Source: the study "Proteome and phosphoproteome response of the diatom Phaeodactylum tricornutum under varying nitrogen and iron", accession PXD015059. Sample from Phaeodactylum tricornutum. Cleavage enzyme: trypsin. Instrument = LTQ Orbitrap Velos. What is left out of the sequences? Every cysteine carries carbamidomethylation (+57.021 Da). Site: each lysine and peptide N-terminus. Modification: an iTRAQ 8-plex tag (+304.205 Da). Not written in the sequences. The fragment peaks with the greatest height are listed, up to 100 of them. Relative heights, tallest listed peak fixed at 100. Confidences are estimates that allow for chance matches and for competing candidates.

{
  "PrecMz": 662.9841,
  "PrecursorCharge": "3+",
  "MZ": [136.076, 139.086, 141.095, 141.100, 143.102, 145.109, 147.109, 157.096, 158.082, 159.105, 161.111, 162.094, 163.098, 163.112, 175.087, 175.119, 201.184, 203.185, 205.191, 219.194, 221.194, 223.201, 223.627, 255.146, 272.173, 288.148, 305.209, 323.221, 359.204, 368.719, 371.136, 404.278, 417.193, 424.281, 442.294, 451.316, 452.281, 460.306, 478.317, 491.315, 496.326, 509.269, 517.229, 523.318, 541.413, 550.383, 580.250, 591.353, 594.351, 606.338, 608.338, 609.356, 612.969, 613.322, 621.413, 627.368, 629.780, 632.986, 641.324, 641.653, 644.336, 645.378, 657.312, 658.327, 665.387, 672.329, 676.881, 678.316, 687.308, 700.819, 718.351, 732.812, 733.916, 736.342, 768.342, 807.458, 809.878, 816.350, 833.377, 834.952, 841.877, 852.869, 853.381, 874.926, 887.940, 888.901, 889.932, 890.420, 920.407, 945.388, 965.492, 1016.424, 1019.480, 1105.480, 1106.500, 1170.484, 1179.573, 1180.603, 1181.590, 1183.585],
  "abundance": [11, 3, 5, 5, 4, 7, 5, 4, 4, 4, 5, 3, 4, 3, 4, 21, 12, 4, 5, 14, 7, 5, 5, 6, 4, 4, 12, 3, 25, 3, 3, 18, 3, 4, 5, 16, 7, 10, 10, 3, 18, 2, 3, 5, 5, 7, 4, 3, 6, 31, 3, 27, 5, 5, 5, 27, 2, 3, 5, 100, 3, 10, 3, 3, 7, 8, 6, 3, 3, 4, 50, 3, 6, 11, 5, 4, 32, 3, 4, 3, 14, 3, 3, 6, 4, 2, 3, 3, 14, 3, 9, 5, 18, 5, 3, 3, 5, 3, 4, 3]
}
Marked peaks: 175.119 -> y(1), 223.627 -> y(3)++, 288.148 -> y(4)++, 417.193 -> y(6)++, 424.281 -> a(1), 452.281 -> b(1), 517.229 -> y(8)++, 523.318 -> b(2), 594.351 -> b(3), 641.653 -> p-CH4SO+++, 657.312 -> p-NH3+++, 665.387 -> b(4), 687.308 -> y(5)-NH3, 700.819 -> y(13)-CH4SO++, 732.812 -> y(13)++, 736.342 -> y(14)-CH4SO++, 768.342 -> y(14)++, 807.458 -> b(6), 816.350 -> y(6)-NH3, 833.377 -> y(6), 945.388 -> y(7)-NH3, 1016.424 -> y(8)-NH3
Candidate: FAAAAAM[+15.9949]AEEEERDR (very likely, 90%)
Elemental formula: C75[13C]7H131N24[15N]O30S
Calculated mass: 1985.9420 Da
Mass error: -5.8 ppm
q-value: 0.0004
Source protein: W2 domain-containing protein (PHATRDRAFT_44383, B7FTX2)
Location: 421-435
Organism: Phaeodactylum tricornutum
Precursor neutral mass: 1985.930 Da